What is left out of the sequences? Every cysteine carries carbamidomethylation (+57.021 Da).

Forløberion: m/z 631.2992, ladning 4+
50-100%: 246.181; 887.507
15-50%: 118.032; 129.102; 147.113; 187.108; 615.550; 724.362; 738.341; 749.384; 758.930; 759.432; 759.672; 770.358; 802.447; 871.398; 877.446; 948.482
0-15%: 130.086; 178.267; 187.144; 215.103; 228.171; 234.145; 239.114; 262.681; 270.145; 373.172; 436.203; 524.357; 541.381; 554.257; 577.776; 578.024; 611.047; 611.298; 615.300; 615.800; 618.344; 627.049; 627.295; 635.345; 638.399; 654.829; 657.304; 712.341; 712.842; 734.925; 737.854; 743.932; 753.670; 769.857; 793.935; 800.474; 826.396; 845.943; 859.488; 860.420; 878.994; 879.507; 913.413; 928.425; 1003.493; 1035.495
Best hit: DVTHTLGM(+15.99)LDDNKM(+15.99)DSVKEDVK
Confidence: secure, 99%
PTMs: oxidation on M8 and oxidation on M14
Calculated mass: 2521.1676 Da
Explained intensity: 46%
Backbone bonds with an ion: 12 of 21
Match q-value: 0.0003
Protein: Structural maintenance of chromosomes protein 4 (SMC4, Q12267)
Location: 1121-1142
What each peak is:
129.102: y(1)-18
130.086: y(1)-17
147.113: y(1)
187.108: a(2)
215.103: b(2)
228.171: y(2)-18
246.181: y(2)
373.172: KED internal
436.203: b(8)^2+
554.257: b(5)
577.776: y(20)^4+
578.024: y(20)^4+ M+1
615.300: prec-64^4+
615.550: prec-64^4+ M+1
615.800: prec-64^4+ M+2
618.344: y(5)
627.049: prec-17^4+
627.295: prec-17^4+ M+1
654.829: y(11)^2+
712.341: y(12)^2+
712.842: y(12)^2+ M+1
724.362: b(7)
737.854: y(13)-64^2+
759.672: b(20)^3+
769.857: y(13)^2+
770.358: y(13)^2+ M+1
826.396: y(14)^2+
871.398: b(8)
928.425: y(16)^2+
1003.493: y(18)-64^2+
1035.495: y(18)^2+

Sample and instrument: Organism: Saccharomyces cerevisiae. Experimental condition: material: recombinant full-length Sgo1 with condensin holo-complex; treatment: BS3 crosslinking; extract: gel band, GluC then trypsin digest. Proteins were proteolysed with trypsin. Acquisition was done on Orbitrap Fusion Lumos.